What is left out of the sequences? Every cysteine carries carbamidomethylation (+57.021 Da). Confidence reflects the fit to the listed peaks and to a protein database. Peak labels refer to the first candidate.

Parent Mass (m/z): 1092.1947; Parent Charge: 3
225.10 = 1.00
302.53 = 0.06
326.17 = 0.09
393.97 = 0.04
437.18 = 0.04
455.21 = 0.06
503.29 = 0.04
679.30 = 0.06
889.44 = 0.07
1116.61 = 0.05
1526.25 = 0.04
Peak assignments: 225.10 = b2; 326.17 = y7++; 437.18 = b4; 455.21 = int PDLE; 679.30 = b6
Call: SHPDLEIESHGLTFWDLDREFVTGGFGGR 60%
Precursor neutral mass: 3273.562 Da

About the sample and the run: Source organism: Microbacterium sp. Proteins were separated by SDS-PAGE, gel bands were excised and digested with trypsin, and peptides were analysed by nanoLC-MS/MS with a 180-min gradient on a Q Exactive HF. Recorded for this sample: strain: HG3. For digestion, trypsin was used. Acquisition was done on Q Exactive HF.